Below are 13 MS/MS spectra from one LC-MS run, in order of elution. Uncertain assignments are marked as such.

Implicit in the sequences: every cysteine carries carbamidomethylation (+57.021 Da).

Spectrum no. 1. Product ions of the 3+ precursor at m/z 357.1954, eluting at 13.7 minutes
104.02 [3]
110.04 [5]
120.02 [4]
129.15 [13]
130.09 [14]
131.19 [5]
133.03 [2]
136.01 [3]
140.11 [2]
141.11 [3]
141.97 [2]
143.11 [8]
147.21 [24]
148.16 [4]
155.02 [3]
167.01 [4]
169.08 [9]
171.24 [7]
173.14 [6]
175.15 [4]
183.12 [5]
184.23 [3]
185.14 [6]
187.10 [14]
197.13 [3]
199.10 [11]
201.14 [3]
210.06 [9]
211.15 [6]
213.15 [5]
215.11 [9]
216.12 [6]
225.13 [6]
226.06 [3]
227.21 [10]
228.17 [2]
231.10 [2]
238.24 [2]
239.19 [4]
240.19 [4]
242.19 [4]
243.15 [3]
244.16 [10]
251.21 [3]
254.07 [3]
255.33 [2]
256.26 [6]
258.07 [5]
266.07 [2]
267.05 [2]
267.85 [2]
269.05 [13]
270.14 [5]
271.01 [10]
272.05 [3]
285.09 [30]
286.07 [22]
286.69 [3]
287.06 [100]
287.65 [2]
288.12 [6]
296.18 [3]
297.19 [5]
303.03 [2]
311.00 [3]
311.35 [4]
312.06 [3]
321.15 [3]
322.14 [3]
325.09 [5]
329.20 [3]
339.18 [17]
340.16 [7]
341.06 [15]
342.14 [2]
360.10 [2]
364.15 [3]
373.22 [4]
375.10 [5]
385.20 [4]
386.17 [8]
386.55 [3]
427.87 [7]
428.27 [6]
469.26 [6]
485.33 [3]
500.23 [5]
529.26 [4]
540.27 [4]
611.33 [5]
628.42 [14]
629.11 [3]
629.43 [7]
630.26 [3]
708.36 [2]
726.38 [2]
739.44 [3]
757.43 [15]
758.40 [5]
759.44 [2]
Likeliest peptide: VDPEVRPEK picked at isotope +1 (prob. 99%)
Bond coverage: 6 of 8 | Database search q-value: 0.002
Fragment matches:
mz,ion
147.21,y1
757.43,y6
628.42,y5
187.10,a2 or y3 2+
130.09,y1-NH3
129.15,y1-H2O
271.01,b5 2+
215.11,b2
758.40,y6 13C
540.27,b5
529.26,y4
373.22,y3

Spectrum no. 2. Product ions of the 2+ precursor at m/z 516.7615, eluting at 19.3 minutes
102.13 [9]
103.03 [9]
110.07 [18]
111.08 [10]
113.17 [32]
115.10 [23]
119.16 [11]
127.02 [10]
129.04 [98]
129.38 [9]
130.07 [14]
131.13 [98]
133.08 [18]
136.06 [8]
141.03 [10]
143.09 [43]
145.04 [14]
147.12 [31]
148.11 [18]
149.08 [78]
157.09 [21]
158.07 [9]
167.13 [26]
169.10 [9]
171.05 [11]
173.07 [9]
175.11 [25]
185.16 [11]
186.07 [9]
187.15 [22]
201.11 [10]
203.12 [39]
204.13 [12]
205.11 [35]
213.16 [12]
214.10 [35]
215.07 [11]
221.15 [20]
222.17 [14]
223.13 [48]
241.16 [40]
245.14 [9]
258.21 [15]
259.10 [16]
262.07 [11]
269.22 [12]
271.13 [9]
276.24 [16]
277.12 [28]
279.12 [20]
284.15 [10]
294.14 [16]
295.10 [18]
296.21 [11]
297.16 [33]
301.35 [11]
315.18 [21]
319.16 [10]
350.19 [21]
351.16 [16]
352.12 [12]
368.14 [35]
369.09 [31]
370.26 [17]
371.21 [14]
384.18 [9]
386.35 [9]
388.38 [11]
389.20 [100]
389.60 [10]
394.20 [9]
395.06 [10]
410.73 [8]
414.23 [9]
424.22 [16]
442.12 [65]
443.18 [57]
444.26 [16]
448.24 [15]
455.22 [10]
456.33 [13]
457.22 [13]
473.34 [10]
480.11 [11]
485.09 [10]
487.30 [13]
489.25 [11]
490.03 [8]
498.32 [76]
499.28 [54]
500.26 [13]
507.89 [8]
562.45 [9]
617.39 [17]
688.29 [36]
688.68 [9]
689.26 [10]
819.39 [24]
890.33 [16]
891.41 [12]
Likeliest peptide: AAAMANNLQ[Deamidated]K (prob. 85%); alternatively another sequence or form (prob. 15%)
Bond coverage: 7 of 9 | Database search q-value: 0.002
Fragment matches:
mz,ion
389.20,y3
129.04,y1-H2O
143.09,b2
688.29,y6
214.10,b3
147.12,y1
819.39,y7
115.10,a2
617.39,y5
259.10,y2-NH3
276.24,y2
890.33,y8
507.89,prec-H2O 2+

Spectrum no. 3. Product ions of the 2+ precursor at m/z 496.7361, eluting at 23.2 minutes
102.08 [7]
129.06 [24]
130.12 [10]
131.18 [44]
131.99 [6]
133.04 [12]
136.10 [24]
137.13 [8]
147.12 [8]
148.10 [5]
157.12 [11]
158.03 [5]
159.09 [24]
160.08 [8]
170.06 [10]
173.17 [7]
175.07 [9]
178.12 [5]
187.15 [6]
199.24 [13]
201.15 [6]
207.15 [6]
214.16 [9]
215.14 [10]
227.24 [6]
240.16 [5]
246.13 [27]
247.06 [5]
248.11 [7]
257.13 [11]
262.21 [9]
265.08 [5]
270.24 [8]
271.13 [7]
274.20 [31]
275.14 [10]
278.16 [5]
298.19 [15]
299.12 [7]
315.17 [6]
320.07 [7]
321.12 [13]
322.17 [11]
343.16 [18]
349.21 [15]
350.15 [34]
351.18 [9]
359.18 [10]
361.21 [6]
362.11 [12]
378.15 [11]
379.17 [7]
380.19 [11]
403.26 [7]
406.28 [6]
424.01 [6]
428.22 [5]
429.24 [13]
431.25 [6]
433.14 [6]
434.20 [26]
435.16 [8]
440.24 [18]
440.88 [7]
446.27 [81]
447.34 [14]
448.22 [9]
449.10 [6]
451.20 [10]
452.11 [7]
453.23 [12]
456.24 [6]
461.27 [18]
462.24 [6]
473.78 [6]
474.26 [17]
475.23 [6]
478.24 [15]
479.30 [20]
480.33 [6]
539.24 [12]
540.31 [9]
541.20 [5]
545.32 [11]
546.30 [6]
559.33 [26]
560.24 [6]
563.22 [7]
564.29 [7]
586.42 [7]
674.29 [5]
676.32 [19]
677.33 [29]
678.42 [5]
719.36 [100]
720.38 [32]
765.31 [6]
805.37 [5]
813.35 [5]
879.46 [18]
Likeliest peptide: LCCLPSSR (prob. 99%)
Bond coverage: 7 of 7 | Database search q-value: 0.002
Fragment matches:
mz,ion
719.36,y6
446.27,y4
720.38,y6 13C
274.20,b2
246.13,a2
559.33,y5
434.20,b3
879.46,y7
440.24,y7 2+
349.21,y3
447.34,y4 13C
429.24,y4-NH3
157.12,y1-H2O
175.07,y1
262.21,y2
435.16,b3 13C
560.24,y5 13C
406.28,a3
428.22,y4-H2O

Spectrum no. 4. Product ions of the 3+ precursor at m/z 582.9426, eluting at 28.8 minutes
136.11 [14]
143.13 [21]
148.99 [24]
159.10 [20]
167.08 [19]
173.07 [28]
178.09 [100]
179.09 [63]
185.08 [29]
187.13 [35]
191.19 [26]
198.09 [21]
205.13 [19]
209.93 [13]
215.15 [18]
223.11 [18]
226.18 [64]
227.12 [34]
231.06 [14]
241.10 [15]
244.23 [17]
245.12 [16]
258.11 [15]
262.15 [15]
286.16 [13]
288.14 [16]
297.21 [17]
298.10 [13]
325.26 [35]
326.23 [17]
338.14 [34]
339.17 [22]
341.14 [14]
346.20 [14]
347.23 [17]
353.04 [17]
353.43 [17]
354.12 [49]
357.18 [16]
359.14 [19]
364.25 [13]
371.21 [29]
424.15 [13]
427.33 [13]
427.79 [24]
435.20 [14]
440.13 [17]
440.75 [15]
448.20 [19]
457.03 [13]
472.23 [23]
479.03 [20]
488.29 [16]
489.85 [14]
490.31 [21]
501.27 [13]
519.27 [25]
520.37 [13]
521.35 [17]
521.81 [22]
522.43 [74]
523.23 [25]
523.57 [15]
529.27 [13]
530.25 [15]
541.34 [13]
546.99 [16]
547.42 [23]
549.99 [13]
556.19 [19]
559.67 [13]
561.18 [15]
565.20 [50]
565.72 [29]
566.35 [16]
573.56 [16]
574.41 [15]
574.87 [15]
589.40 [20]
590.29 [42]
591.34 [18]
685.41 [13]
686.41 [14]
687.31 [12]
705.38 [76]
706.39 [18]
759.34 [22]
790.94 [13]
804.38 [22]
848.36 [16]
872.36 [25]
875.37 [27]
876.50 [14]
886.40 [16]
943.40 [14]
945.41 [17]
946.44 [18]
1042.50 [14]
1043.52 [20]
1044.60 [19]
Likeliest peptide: TGHGHSGHGQSTQRGSR (prob. 85%); alternatively another sequence or form (prob. 15%)
Bond coverage: 4 of 16 | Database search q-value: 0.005
Fragment matches:
mz,ion
522.43,b11 2+
472.23,b5-H2O
490.31,b5
159.10,b2
1043.52,b11
353.04,b4 or y6 2+
262.15,y2

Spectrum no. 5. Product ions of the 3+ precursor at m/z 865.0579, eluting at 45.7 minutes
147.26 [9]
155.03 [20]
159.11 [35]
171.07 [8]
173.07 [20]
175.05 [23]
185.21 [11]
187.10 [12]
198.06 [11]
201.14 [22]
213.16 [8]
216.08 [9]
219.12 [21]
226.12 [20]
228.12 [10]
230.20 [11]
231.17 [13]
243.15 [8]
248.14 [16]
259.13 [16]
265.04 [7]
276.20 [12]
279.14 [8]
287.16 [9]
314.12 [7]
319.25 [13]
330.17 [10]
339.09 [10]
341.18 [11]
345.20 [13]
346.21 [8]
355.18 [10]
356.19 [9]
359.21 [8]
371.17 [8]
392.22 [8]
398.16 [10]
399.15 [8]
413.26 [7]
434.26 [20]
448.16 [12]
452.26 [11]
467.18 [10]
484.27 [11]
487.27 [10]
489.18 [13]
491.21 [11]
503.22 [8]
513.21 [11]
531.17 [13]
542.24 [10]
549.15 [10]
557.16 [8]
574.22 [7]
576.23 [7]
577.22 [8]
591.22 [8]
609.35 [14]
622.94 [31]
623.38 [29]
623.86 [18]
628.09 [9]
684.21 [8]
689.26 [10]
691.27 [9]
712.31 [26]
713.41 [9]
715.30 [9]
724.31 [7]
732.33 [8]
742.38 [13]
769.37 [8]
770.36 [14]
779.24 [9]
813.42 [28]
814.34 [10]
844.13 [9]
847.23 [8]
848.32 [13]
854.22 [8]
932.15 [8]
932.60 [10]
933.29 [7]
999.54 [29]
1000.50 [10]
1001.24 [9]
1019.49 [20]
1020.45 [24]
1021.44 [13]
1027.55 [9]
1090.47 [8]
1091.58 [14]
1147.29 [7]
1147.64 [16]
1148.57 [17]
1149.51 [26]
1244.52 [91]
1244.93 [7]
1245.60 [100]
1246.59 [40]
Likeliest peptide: AEEETQGTSQSSLPGASYCYTGIR picked at isotope +1 (prob. 98%)
Bond coverage: 12 of 23 | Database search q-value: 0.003
Fragment matches:
mz,ion
1244.52,y11
622.94,y11 2+
175.05,y1
201.14,b2
173.07,a2 or y3 2+
1019.49,y8
1148.57,b11
1147.64,y10
609.35,y5
345.20,y3
932.60,y7
542.24,b5-H2O
330.17,b3
769.37,y6
1090.47,y9
591.22,y5-H2O
574.22,y10 2+

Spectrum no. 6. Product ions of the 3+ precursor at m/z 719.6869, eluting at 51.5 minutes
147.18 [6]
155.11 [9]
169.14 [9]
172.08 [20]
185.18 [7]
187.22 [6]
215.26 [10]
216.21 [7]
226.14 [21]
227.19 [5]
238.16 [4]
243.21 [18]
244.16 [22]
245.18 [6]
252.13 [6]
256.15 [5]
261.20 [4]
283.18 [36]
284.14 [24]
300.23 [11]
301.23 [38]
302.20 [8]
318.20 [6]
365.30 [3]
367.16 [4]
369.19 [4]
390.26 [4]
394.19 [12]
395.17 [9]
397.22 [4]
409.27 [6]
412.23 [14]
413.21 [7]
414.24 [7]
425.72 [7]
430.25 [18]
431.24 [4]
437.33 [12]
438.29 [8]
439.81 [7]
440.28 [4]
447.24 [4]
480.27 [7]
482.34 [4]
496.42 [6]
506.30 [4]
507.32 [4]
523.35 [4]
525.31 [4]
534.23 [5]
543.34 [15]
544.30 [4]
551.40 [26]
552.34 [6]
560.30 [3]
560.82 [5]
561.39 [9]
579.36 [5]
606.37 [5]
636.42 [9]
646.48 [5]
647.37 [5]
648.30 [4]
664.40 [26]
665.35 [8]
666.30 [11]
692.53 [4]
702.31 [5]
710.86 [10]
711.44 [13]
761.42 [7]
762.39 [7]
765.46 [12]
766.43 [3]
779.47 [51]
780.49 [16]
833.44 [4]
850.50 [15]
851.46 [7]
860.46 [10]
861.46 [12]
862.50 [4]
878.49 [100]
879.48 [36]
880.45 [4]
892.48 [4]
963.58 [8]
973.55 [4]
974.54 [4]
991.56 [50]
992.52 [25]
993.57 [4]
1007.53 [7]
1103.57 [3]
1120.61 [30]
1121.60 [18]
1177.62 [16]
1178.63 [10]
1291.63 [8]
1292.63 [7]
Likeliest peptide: ESRAEYNITITVSDM[Oxidation]GTPR picked at isotope +1 (prob. 90%)
Bond coverage: 8 of 18 | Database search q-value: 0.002
Fragment matches:
mz,ion
878.49,y8
779.47,y7
991.56,b18 2+
879.48,y8 13C
430.25,y4
1177.62,b10
780.49,y7 13C
850.50,b7
412.23,y4-H2O
861.46,y8-NH3
860.46,y8-H2O
1178.63,b10 13C
710.86,y13 2+
963.58,b8
761.42,y7-H2O
851.46,b7 13C
431.24,y4 13C
862.50,y8-NH3 13C
833.44,b7-NH3

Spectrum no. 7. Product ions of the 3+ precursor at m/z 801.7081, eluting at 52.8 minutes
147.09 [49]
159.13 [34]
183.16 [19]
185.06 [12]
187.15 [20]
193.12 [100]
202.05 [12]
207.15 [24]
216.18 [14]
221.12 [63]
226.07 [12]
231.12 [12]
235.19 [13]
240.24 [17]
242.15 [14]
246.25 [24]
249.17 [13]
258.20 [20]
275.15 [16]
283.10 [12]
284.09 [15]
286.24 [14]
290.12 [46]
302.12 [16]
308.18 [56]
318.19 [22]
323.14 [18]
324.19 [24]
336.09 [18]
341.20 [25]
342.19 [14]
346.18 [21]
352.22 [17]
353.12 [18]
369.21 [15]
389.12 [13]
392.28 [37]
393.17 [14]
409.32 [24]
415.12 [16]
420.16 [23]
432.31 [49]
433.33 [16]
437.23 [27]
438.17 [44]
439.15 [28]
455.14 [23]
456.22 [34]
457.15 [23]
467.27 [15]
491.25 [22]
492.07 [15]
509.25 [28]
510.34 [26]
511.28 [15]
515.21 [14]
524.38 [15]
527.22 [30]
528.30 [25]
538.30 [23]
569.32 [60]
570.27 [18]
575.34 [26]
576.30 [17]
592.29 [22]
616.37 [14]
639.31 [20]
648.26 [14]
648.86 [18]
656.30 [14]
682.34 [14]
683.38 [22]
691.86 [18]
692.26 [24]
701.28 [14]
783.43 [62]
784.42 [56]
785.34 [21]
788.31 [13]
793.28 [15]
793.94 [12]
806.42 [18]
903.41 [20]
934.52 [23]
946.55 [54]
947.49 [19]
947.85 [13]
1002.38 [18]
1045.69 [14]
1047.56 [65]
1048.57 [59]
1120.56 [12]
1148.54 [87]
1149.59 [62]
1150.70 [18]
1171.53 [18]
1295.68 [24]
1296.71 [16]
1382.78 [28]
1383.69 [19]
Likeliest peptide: YGSSYGYFDVWGAGTTVTVSSAK (prob. 80%); alternatively another sequence or form (prob. 20%)
Fragment matches:
mz,ion
193.12,a2
221.12,b2
308.18,b3
147.09,y1
290.12,b3-H2O
392.28,y4
159.13,imm W
575.34,y6-NH3
246.25,y5 2+
491.25,y5
592.29,y6
691.86,b12 2+
806.42,b15 2+
682.34,y14 2+
393.17,y4 13C

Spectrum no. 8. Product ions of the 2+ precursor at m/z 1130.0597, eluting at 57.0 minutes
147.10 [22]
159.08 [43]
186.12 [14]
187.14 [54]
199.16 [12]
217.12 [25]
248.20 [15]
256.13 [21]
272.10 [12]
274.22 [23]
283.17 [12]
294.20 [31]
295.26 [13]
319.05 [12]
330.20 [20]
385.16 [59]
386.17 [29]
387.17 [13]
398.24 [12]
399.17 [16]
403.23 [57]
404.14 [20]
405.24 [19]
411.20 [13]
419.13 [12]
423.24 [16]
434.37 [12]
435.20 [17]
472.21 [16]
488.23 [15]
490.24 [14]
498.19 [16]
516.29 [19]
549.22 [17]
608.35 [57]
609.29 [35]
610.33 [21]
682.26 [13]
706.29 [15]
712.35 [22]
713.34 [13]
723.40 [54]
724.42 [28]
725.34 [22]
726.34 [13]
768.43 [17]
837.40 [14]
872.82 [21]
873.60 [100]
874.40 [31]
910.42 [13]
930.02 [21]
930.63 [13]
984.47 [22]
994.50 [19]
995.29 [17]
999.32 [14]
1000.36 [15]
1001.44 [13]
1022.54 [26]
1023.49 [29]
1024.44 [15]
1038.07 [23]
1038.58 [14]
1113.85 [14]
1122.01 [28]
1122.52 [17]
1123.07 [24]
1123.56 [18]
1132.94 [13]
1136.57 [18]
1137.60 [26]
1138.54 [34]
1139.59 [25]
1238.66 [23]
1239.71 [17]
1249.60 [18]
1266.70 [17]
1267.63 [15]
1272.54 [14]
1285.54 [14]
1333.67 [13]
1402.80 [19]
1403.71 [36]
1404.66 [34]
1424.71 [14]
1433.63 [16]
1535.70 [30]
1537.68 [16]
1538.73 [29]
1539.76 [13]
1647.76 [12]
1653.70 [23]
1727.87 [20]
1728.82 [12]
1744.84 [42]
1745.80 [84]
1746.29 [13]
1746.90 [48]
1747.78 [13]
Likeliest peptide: SVSELPIMHQDWLN[Deamidated]GKEFK (prob. 99%)
Bond coverage: 13 of 18
Fragment matches:
mz,ion
385.16,b4-H2O
608.35,y5
403.23,b4
187.14,b2
723.40,y6
159.08,imm W
294.20,y2
724.42,y6 13C
1022.54,y8
1137.60,y9
274.22,b3
147.10,y1
256.13,b3-H2O
404.14,b4 13C
994.50,b9
516.29,b5
1402.80,y11
1122.52,b10
423.24,y3
498.19,b5-H2O
488.23,a5

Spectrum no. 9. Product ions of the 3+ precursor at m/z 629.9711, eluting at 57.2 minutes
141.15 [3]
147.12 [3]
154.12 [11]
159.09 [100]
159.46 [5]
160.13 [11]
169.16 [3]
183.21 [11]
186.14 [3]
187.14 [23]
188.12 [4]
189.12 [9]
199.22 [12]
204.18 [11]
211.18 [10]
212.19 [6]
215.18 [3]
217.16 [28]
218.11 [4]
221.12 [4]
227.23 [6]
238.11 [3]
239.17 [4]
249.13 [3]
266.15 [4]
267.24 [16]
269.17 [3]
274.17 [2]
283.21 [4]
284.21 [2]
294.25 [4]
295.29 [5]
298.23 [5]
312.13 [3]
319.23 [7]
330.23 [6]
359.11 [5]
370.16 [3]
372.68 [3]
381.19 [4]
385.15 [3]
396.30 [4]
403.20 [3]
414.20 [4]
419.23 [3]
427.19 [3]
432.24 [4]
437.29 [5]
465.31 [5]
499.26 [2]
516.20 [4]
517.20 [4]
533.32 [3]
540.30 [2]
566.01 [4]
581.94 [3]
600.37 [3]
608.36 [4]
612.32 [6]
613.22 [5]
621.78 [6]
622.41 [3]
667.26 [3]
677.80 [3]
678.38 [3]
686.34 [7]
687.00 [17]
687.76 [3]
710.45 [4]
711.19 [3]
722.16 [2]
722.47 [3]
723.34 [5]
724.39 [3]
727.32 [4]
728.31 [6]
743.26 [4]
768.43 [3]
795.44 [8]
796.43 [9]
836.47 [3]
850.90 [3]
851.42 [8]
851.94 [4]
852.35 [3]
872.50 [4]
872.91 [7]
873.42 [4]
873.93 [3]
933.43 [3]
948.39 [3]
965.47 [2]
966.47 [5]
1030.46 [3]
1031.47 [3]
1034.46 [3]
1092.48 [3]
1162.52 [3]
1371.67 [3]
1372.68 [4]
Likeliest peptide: WSGTTSSKRM[Oxidation]SQSQTAK picked at isotope +1 (prob. 98%)
Bond coverage: 5 of 16 | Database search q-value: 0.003
Fragment matches:
mz,ion
159.09,imm W
267.24,b5 2+
319.23,y3
432.24,b4
414.20,b4-H2O
147.12,y1
533.32,b5
274.17,b2

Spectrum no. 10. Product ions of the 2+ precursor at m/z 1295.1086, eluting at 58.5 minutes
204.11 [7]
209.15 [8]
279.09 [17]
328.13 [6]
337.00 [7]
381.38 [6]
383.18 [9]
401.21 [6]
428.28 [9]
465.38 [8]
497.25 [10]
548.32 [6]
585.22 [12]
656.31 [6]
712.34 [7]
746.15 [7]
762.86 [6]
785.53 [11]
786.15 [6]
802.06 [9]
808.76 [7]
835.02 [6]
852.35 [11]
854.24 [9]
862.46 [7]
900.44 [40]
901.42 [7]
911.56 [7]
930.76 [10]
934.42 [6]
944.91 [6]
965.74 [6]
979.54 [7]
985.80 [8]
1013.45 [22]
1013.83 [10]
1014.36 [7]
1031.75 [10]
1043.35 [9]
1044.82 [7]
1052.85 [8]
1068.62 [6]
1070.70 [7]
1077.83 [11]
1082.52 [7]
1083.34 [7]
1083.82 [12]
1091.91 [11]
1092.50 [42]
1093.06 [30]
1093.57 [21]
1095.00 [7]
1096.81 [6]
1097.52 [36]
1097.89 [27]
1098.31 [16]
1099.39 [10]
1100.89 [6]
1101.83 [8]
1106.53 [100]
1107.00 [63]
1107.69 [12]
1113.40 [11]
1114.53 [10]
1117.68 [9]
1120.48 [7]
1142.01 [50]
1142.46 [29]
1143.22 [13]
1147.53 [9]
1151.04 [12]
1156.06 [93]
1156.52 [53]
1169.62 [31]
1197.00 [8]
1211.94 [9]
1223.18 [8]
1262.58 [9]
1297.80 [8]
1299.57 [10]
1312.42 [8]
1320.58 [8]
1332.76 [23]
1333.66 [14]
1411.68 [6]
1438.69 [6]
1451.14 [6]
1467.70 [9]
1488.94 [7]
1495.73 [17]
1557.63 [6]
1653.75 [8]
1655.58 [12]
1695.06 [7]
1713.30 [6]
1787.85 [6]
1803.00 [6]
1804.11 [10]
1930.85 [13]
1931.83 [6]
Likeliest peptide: ISRVEAEDLGVYYCFQGSHVPY (prob. 99%)
Bond coverage: 12 of 21 | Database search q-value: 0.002
Fragment matches:
mz,ion
1106.53,b19 2+
1156.06,b20 2+
900.44,b8
1097.52,b19-H2O 2+
1169.62,b11
1332.76,b12
1013.45,b9
279.09,y2
1495.73,b13
1333.66,b12 13C
1930.85,b16
785.53,b7
497.25,y4-H2O
1467.70,a13
428.28,a4
1070.70,b10
901.42,b8 13C
1787.85,y15-NH3
1931.83,b16 13C
656.31,b6
934.42,y8

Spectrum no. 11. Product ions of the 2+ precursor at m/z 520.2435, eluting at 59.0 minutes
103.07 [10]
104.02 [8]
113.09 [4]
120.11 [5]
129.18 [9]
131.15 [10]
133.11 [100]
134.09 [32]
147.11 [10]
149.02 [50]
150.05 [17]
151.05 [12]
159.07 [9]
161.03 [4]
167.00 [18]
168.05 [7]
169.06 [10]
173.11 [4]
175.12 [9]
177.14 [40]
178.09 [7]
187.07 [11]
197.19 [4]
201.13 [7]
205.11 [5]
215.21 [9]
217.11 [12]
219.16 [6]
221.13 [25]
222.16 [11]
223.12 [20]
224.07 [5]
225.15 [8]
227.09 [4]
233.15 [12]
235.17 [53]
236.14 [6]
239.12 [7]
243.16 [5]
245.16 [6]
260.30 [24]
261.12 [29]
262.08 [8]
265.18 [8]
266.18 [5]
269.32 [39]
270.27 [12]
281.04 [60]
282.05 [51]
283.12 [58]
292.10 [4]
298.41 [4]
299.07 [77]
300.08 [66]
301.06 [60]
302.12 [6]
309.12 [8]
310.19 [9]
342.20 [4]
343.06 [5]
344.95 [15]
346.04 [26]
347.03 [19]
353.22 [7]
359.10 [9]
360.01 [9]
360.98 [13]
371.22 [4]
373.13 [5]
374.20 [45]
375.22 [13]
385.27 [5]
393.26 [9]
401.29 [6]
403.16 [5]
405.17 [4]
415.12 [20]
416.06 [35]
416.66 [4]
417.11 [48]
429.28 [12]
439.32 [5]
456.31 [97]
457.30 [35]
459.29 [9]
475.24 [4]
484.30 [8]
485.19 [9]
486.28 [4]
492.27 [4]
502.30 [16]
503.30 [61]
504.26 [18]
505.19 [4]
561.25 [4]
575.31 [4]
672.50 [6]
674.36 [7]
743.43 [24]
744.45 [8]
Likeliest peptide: VSLTCMITD (prob. 80%); alternatively another sequence or form (prob. 20%)
Fragment matches:
mz,ion
235.17,y2
217.11,y2-H2O
187.07,b2
169.06,b2-H2O
159.07,a2
674.36,b6-H2O
401.29,b4
561.25,b5

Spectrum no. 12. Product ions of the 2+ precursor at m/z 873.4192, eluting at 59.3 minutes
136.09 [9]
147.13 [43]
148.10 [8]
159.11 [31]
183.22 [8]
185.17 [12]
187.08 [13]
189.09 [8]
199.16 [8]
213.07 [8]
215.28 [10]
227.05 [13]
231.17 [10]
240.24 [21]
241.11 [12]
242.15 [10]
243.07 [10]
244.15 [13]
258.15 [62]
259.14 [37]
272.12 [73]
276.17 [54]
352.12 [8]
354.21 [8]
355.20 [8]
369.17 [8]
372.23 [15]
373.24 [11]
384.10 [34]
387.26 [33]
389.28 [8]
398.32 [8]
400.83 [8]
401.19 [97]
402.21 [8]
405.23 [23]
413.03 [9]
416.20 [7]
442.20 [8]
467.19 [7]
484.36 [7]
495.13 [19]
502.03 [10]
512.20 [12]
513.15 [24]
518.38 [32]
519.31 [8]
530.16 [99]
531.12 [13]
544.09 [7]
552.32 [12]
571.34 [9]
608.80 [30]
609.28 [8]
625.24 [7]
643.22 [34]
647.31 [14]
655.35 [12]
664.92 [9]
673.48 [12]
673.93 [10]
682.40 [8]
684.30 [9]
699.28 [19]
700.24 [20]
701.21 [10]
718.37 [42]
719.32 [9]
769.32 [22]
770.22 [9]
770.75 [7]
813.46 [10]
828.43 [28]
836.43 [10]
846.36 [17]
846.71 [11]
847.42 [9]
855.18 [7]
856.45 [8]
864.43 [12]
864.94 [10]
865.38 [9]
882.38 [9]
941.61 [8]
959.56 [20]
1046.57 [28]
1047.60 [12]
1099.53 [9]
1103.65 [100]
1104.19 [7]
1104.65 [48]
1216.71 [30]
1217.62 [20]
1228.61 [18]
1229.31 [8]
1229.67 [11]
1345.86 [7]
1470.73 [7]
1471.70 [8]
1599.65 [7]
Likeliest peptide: CQ[Ammonia-loss]EELGSLKAELEEK (prob. 75%); alternatively another sequence or form (prob. 25%)
Fragment matches:
mz,ion
1103.65,y10
530.16,b4
401.19,b3
272.12,b2
258.15,y2-H2O
276.17,y2
147.13,y1
718.37,y6
384.10,b3-NH3
643.22,b5
387.26,y3-H2O
518.38,y4
1216.71,y11
608.80,y11 2+
1046.57,y9
828.43,y7-H2O
513.15,b4-NH3
405.23,y3
769.32,b7-H2O
700.24,b6
959.56,y8
1217.62,y11 13C
1228.61,b11
846.36,y7
647.31,y5
531.12,b4 13C
244.15,a2
864.43,prec-H2O 2+
552.32,y10 2+
673.48,y12 2+
1047.60,y9 13C
512.20,b4-H2O
701.21,b6 13C
1099.53,b10
770.22,b7-H2O 13C
882.38,b8-H2O
719.32,y6 13C
1471.70,b13 13C
402.21,b3 13C
519.31,y4 13C
682.40,b6-H2O
1470.73,b13
625.24,b5-H2O
1599.65,b14
1345.86,y12

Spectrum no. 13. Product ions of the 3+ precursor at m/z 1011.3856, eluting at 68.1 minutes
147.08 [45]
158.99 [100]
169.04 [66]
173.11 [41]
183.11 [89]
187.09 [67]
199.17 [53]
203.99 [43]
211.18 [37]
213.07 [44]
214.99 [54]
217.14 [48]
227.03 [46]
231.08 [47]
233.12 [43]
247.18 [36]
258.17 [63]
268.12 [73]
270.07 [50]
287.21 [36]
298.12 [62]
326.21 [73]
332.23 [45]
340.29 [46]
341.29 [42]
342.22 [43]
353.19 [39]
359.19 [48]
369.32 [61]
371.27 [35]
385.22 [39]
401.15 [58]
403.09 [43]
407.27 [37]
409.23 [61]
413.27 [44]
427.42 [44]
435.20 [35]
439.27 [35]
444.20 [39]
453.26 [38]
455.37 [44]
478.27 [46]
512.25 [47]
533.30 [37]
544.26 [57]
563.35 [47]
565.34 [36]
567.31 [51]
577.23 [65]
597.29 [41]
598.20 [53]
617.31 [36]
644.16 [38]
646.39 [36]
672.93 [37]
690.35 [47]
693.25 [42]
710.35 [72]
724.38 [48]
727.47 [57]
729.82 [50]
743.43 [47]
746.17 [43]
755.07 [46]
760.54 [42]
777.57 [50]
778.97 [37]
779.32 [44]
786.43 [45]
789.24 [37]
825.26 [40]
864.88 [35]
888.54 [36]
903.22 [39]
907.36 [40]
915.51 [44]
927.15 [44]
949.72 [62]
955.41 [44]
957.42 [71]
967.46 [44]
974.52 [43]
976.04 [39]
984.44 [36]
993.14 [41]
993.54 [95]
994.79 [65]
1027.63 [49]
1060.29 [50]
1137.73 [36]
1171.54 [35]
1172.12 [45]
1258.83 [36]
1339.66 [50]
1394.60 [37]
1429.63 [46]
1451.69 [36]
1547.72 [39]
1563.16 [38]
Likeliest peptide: no confident match

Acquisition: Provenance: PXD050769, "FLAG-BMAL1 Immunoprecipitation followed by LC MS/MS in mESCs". This one is from Mus musculus. Nuclear extracts; anti-FLAG IP on Protein G magnetic beads; on-bead reduction, alkylation, trypsin digestion; C18 desalting. nanoLC (50 cm C18, 60 min gradient) on Orbitrap Fusion Lumos, positive DDA, HCD with ion-trap MS2. Experimental condition: strain: JM8 embryonic stem cells; material: nuclear extract; treatment: anti-FLAG immunoprecipitation; extract: anti-FLAG pull-down, on-bead tryptic digest. Peptides were produced with trypsin as the protease. These are HCD spectra. The fragment scans are low resolution (about ±0.5 m/z).